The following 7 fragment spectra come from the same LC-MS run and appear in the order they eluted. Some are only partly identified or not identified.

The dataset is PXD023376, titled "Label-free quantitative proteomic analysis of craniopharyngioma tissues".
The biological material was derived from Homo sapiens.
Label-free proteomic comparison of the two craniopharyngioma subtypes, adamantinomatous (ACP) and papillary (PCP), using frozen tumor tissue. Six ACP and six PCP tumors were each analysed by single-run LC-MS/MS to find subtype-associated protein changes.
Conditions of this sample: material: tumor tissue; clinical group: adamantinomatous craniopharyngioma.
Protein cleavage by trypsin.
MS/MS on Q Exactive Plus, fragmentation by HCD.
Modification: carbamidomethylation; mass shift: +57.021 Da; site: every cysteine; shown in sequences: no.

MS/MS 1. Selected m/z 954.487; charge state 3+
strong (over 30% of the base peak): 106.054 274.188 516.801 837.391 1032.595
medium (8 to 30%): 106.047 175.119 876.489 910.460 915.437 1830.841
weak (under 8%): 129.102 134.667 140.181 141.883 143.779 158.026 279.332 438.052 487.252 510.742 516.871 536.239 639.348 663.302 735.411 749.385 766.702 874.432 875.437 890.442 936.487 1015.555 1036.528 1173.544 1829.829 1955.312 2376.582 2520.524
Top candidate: KESCITYHLLYFNCALRWFALR 0.25
Marked peaks: 175.119 is y1; 516.801 is y8^2+; 915.437 is b14^2+; 1032.595 is y8; 1829.829 is b14; 1830.841 is b14 isotope

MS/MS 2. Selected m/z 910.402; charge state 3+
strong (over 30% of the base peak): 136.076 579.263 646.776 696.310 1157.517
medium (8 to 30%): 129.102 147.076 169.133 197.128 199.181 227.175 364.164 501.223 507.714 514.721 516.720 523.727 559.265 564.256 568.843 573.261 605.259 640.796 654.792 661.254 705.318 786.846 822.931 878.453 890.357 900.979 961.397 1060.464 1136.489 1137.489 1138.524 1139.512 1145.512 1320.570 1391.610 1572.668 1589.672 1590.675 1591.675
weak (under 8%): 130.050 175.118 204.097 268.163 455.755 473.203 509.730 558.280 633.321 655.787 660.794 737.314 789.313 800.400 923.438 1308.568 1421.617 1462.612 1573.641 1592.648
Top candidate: VPGCAHHADSLYTYPVATQCHCGK 0.99
Explained intensity: 59%; Backbone bonds with an ion: 14 of 23; Organism: Homo sapiens
Marked peaks: 129.102 is y1-H2O; 136.076 is imm. Y; 169.133 is a2; 197.128 is b2; 268.163 is internal-PVA; 364.164 is y3; 473.203 is b9^2+; 501.223 is y4; 507.714 is b10-H2O^2+; 516.720 is b10^2+; 564.256 is b11-H2O^2+; 573.261 is b11^2+; 579.263 is y10^2+; 654.792 is b12^2+; 660.794 is y11^2+; 661.254 is y5; 696.310 is b13-H2O^2+; 705.318 is b13^2+; 786.846 is b14^2+; 789.313 is y6; 890.357 is y7; 961.397 is y8; 1060.464 is y9; 1139.512 is y10-H2O; 1145.512 is b11; 1157.517 is y10; 1308.568 is b12; 1320.570 is y11; 1391.610 is b13-H2O; 1421.617 is y12

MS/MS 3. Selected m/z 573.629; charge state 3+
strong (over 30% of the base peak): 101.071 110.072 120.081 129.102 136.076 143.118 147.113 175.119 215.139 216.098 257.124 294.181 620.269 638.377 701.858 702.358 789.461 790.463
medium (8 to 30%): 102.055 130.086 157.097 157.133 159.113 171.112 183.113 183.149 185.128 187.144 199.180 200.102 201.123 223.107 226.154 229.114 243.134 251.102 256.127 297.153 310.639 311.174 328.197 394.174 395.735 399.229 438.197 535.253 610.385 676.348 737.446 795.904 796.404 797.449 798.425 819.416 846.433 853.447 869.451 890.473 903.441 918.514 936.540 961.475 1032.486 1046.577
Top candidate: VRPWVVAQYPESCK 0.90
Explained intensity: 37%; Backbone bonds with an ion: 6 of 13; Organism: Homo sapiens
Marked peaks: 101.071 is imm. Q; 102.055 is imm. E; 120.081 is b2-NH3^2+; 129.102 is y1-H2O; 130.086 is y1-NH3; 136.076 is imm. Y; 147.113 is y1; 310.639 is y5^2+; 394.174 is y3; 395.735 is b7-H2O^2+; 610.385 is a5; 620.269 is y5; 638.377 is b5; 737.446 is b6; 790.463 is b7-H2O; 936.540 is b8

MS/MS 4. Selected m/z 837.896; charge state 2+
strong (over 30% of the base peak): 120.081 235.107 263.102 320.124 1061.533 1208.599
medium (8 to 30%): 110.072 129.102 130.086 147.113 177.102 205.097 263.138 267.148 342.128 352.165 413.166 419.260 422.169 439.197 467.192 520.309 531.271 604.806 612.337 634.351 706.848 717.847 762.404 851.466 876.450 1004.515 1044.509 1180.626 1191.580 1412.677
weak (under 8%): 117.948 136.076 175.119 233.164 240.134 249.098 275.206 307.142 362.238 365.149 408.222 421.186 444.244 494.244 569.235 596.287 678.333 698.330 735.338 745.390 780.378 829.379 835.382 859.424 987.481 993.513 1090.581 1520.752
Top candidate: DFGFFGQNQNTGSKK 0.99
Explained intensity: 80%; Backbone bonds with an ion: 14 of 14; Organism: Homo sapiens
Marked peaks: 120.081 is imm. F; 129.102 is y1-H2O; 130.086 is y1-NH3; 147.113 is y1; 177.102 is internal-FG-CO; 205.097 is internal-FG; 235.107 is a2; 263.102 is b2; 275.206 is y2; 320.124 is b3; 352.165 is internal-FGF; 362.238 is y3; 419.260 is y4; 439.197 is a4; 467.192 is b4; 494.244 is y9-NH3^2+; 520.309 is y5; 531.271 is y10^2+; 596.287 is y11-NH3^2+; 604.806 is y11^2+; 634.351 is y6; 678.333 is y12^2+; 698.330 is y13-NH3^2+; 706.848 is y13^2+; 745.390 is y7-NH3; 762.404 is y7; 780.378 is y14^2+; 829.379 is parent-NH3^2+; 859.424 is y8-NH3; 876.450 is y8; 987.481 is y9-NH3; 1004.515 is y9; 1044.509 is y10-NH3; 1061.533 is y10; 1191.580 is y11-NH3; 1208.599 is y11; 1412.677 is y13

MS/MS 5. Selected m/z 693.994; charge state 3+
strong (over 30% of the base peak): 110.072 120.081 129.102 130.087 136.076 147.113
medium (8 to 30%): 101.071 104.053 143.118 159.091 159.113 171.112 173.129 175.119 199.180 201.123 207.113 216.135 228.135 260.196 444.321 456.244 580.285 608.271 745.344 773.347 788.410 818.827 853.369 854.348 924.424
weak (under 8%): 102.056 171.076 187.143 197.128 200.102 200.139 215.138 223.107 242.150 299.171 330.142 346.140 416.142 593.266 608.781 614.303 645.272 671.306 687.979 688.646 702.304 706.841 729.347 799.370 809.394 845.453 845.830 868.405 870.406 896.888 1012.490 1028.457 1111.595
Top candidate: (-17.03)-QTYSKFDTNSHNDDALLK 0.99
Explained intensity: 60%; Backbone bonds with an ion: 9 of 17; Organism: Homo sapiens
Marked peaks: 101.071 is imm. Q; 110.072 is imm. H; 120.081 is imm. F; 129.102 is y1-H2O; 130.087 is y1-NH3; 136.076 is imm. Y; 147.113 is y1; 187.143 is y3^2+; 216.135 is internal-SK; 260.196 is y2; 416.142 is internal-NDDA; 444.321 is y4; 614.303 is y11^2+; 687.979 is parent-H2O^3+; 745.344 is y13^2+; 788.410 is y7; 809.394 is y14^2+; 818.827 is b14^2+; 845.830 is b15-NH3^2+; 853.369 is b7; 854.348 is b15^2+; 1012.490 is y9

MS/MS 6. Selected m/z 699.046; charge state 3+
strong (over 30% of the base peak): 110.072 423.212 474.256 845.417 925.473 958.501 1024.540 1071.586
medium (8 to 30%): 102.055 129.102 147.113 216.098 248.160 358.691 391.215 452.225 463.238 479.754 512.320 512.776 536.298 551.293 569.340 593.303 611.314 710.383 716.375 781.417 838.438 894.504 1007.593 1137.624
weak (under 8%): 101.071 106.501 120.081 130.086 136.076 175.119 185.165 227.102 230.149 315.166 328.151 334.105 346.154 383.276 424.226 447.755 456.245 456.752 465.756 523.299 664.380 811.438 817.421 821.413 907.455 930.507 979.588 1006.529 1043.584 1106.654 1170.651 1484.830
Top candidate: RLLEGM(+15.99)ELIVSQVHPETK 0.99
Explained intensity: 89%; Backbone bonds with an ion: 14 of 17; Organism: Homo sapiens
Marked peaks: 101.071 is imm. Q; 102.055 is imm. E; 110.072 is imm. H; 129.102 is y1-H2O; 130.086 is y1-NH3; 147.113 is y1; 216.098 is internal-SQ; 227.102 is internal-PE; 230.149 is y2-H2O; 248.160 is y2; 315.166 is internal-VSQ; 328.151 is internal-PET; 334.105 is internal-EGM(+15.99); 358.691 is b6^2+; 383.276 is b3; 423.212 is b7^2+; 452.225 is internal-SQVH; 456.245 is y4-H2O; 463.238 is y8^2+; 474.256 is y4; 479.754 is b8^2+; 512.320 is b4; 512.776 is y9^2+; 536.298 is b9^2+; 569.340 is b5; 593.303 is y5-H2O; 611.314 is y5; 710.383 is y6; 716.375 is b6; 781.417 is b7-CH4SO; 811.438 is b14^2+; 817.421 is a7; 821.413 is y7-NH3; 838.438 is y7; 845.417 is b7; 894.504 is b8-CH4SO; 907.455 is y8-H2O; 925.473 is y8; 930.507 is a8; 958.501 is b8; 1006.529 is y9-H2O; 1007.593 is b9-CH4SO; 1024.540 is y9; 1043.584 is a9; 1071.586 is b9; 1106.654 is b10-CH4SO; 1137.624 is y10; 1170.651 is b10

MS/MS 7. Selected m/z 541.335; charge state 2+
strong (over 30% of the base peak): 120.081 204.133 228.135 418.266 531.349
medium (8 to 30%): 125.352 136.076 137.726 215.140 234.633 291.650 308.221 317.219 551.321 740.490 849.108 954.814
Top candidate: (-17.03)-QILNVLTLGK 0.90
Explained intensity: 58%; Backbone bonds with an ion: 4 of 9; Organism: Homo sapiens
Marked peaks: 204.133 is y2; 215.140 is internal-LT; 228.135 is internal-LN; 317.219 is y3; 418.266 is y4; 531.349 is y5; 551.321 is b5